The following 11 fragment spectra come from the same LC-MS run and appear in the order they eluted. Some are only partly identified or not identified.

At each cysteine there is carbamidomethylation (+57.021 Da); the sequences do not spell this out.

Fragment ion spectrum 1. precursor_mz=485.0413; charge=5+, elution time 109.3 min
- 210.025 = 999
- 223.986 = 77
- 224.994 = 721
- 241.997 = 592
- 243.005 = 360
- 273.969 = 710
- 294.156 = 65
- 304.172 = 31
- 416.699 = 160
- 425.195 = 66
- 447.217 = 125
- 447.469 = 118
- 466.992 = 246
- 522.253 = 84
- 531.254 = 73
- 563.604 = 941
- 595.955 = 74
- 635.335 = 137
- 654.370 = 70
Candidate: VGHMPLPPYIDRPDEGADRER with an M+1 precursor (90%)
Molecular formula: C104H162N32O33S; Measured neutral mass: 2420.170 Da (M+1 peak)
Ion assignments:
m/z 294.156: b(3)
m/z 416.699: y(7)^2+
m/z 425.195: b(4)
m/z 522.253: b(5)
m/z 531.254: y(13)^3+
m/z 563.604: y(14)^3+
m/z 595.955: y(15)^3+
m/z 635.335: b(6)

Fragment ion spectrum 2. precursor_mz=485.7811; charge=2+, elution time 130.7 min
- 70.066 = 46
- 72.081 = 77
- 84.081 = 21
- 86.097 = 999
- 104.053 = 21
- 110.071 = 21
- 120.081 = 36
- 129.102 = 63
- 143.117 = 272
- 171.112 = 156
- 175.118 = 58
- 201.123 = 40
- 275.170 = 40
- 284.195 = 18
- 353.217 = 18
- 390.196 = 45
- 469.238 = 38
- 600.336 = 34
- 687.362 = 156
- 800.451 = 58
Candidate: GLLSLPN(+0.98)GAK (99%)
Molecular formula: C43H75N11O14; Error: -1.9 ppm; Measured neutral mass: 969.548 Da
Ion assignments:
m/z 70.066: imm P
m/z 84.081: imm K-NH3
m/z 86.097: imm L/I
m/z 129.102: y(1)-H2O
m/z 143.117: a(2)
m/z 171.112: b(2)
m/z 201.123: y(2)-NH3
m/z 275.170: y(3)
m/z 284.195: b(3)
m/z 353.217: b(4)-H2O
m/z 390.196: y(4)
m/z 600.336: y(6)
m/z 687.362: y(7)
m/z 800.451: y(8)

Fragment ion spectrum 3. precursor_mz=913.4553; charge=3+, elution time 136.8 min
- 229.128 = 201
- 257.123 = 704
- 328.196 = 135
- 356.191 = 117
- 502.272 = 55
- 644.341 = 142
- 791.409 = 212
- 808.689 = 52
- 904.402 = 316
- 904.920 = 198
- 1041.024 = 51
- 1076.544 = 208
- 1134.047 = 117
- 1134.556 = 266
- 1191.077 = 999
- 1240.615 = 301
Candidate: GGAAVNDANAEESRQALDKYTVDLTK with an M+2 precursor (60%); else other (40%)
Measured neutral mass: 2737.344 Da (M+2 peak)
Ion assignments:
m/z 229.128: a(4)
m/z 257.123: b(4)
m/z 328.196: a(5)
m/z 356.191: b(5)
m/z 1041.024: y(18)^2+
m/z 1076.544: y(19)^2+
m/z 1134.047: y(20)^2+
m/z 1134.556: y(20)^2+ isotope
m/z 1191.077: y(21)^2+
m/z 1240.615: y(22)^2+

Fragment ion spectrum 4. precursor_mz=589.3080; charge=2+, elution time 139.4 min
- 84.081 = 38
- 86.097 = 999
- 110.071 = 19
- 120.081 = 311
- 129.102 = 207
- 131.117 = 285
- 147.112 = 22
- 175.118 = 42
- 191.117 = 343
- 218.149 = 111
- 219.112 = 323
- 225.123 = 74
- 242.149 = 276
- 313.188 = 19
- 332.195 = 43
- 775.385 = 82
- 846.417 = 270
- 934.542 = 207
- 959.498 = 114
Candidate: AFIAEQ(+0.98)IADAK (90%)
Molecular formula: C53H84N12O18; Error: -1.0 ppm; Measured neutral mass: 1176.601 Da
Ion assignments:
m/z 84.081: imm K-NH3
m/z 86.097: imm L/I
m/z 120.081: imm F
m/z 129.102: y(1)-H2O
m/z 147.112: y(1)
m/z 191.117: a(2)
m/z 218.149: y(2)
m/z 219.112: b(2)
m/z 332.195: b(3)
m/z 775.385: y(7)
m/z 846.417: y(8)
m/z 959.498: y(9)

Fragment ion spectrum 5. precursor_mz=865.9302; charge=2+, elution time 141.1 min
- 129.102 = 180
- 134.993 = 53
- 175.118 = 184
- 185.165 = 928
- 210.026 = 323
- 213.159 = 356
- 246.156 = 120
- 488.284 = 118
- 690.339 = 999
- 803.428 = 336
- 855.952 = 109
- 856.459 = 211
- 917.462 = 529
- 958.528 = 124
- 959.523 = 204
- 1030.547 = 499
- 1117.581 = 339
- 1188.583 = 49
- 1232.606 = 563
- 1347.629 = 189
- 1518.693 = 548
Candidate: LVGNDN(+0.98)SLNISDEIAR (99%)
Molecular formula: C71H119N21O29; Error: -1.4 ppm; Measured neutral mass: 1729.846 Da
Ion assignments:
m/z 175.118: y(1)
m/z 185.165: a(2)
m/z 213.159: b(2)
m/z 246.156: y(2)
m/z 488.284: y(4)
m/z 690.339: y(6)
m/z 803.428: y(7)
m/z 917.462: y(8)
m/z 1030.547: y(9)
m/z 1117.581: y(10)
m/z 1232.606: y(11)
m/z 1347.629: y(12)
m/z 1518.693: y(14)

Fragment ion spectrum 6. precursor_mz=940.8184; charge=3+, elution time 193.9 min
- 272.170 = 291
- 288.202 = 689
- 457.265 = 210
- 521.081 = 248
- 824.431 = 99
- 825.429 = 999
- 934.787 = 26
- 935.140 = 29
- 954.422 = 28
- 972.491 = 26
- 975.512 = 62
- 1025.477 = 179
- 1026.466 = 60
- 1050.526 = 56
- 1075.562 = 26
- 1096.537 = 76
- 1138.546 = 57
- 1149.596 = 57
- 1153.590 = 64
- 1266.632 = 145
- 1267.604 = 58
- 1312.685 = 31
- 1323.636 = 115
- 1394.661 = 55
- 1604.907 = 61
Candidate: LSNTVIHN(+0.98)GIVYLAGQLANNHDADIR with an M+1 precursor (90%)
Molecular formula: C122H195N37O40; Measured neutral mass: 2819.433 Da (M+1 peak)
Ion assignments:
m/z 288.202: y(2)
m/z 954.422: y(8)
m/z 1025.477: y(9)
m/z 1096.537: y(20)^2+
m/z 1138.546: y(10)
m/z 1266.632: y(11)
m/z 1312.685: b(12)
m/z 1323.636: y(12)
m/z 1394.661: y(13)

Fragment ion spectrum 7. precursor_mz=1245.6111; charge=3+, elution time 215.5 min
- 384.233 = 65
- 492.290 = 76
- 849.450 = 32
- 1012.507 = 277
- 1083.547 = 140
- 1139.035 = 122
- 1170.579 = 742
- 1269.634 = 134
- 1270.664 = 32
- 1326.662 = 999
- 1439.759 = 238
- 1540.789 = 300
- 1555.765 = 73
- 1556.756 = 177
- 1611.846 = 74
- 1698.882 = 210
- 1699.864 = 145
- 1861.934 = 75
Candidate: QRVPANMSQTGESGITSQYSATLGVSAYELDLFGR with an M+1 precursor (65%); else QRVPANM(+15.99)SQTGEAGITSQYSATLGVSAYELDLFGR with an M+1 precursor (20%)
Another sequence also explains some of the peaks.
Measured neutral mass: 3733.811 Da (M+1 peak)
Ion assignments under the best match:
m/z 384.233: b(3)
m/z 492.290: y(4)
m/z 849.450: y(7)
m/z 1012.507: b(9)
m/z 1083.547: y(9)
m/z 1139.035: b(22)-H2O^2+
m/z 1170.579: b(11)
m/z 1269.634: y(11)
m/z 1326.662: y(12)
m/z 1439.759: y(13)
m/z 1540.789: y(14)
m/z 1555.765: b(30)-NH3^2+
m/z 1556.756: b(15)
m/z 1611.846: y(15)
m/z 1698.882: y(16)
m/z 1861.934: y(17)

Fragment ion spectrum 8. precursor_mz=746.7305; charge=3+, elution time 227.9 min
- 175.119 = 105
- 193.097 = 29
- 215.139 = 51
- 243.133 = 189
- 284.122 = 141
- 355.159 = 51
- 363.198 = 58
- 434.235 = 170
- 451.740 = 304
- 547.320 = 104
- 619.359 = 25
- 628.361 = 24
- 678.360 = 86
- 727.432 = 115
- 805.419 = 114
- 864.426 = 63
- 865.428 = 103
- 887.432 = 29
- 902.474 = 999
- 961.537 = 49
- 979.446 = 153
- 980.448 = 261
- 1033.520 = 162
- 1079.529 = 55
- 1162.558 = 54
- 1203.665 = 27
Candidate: TDKAVLVFSLEMPGESLIMR with an M+2 precursor (65%); else SEKAVLVFSLEMPGESLIMR with an M+2 precursor (20%)
Another sequence also explains some of the peaks.
Measured neutral mass: 2237.170 Da (M+2 peak)
Ion assignments under the best match:
m/z 175.119: y(1)
m/z 215.139: int(LE-CO)
m/z 243.133: int(LE)
m/z 284.122: int(PGE)
m/z 451.740: y(8)^2+
m/z 619.359: y(5)
m/z 628.361: b(6)
m/z 727.432: b(7)
m/z 805.419: y(7)
m/z 902.474: y(8)
m/z 961.537: b(9)
m/z 1033.520: y(9)
m/z 1162.558: y(10)
m/z 1203.665: b(11)

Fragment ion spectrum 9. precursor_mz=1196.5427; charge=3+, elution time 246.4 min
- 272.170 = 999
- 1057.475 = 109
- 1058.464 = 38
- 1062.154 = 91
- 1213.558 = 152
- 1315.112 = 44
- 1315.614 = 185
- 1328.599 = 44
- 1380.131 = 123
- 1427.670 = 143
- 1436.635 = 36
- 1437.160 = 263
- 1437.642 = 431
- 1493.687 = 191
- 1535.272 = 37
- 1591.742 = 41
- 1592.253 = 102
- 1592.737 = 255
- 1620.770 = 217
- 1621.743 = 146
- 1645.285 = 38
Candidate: FMSDDGIVTDELVSTAGGAQYVDGVYMTFGADPR with an M+3 precursor (45%); else FMSDDGIVTDELVSTAGGAQ(+0.98)YVDGVYMTFGADPR with an M+2 precursor (5%); else FM(+15.99)SDDGIVTDELVATAGGAQYVDGVYMTFGADPR with an M+3 precursor (5%); else other (45%)
Measured neutral mass: 3586.606 Da (M+3 peak)
Ion assignments under the best match:
m/z 272.170: y(2)
m/z 1057.475: y(9)
m/z 1213.558: y(11)
m/z 1328.599: y(12)
m/z 1427.670: y(13)
m/z 1592.737: b(15)-H2O

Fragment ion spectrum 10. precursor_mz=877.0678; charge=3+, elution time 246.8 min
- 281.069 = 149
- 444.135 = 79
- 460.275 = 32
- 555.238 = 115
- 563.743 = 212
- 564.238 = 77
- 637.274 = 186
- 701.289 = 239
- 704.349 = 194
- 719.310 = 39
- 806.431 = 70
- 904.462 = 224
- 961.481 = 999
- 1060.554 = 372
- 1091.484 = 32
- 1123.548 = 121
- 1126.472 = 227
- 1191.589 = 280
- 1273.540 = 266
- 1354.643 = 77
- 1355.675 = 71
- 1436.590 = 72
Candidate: no reliable match
Measured neutral mass: 2628.182 Da

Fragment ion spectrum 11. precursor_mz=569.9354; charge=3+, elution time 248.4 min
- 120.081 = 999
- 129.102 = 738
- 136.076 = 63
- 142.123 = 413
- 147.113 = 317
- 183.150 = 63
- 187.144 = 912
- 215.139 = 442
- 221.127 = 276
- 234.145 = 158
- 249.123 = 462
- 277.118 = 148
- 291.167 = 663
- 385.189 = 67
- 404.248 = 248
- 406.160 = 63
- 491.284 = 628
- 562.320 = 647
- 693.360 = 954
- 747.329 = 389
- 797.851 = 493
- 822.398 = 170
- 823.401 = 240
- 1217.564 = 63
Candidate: ITFEEMLEMASLGSK, carrying a sodium ion in place of a proton (+21.982 Da) at an undetermined site (90%)
Measured neutral mass: 1706.784 Da
Ion assignments:
m/z 120.081: imm F
m/z 129.102: y(1)-H2O
m/z 147.113: y(1)
m/z 187.144: a(2)
m/z 215.139: b(2)
m/z 221.127: int(TF-CO)
m/z 234.145: y(2)
m/z 249.123: int(TF)
m/z 277.118: int(FE)
m/z 291.167: y(3)
m/z 404.248: y(4)
m/z 491.284: y(5)
m/z 562.320: y(6)
m/z 693.360: y(7)
m/z 747.329: y(13)^2+
m/z 797.851: y(14)^2+
m/z 822.398: y(8)
m/z 1217.564: y(11)

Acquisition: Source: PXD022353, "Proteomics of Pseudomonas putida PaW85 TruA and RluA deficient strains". The sample was prepared from Pseudomonas putida KT2440. Conditions of this sample: strain: PaW85 (KT2440 isogenic); material: whole cells; genotype: wild type; medium: M9 glucose + casamino acids; time: mid-log phase. The sample was digested using trypsin. The instrument was LTQ Orbitrap XL.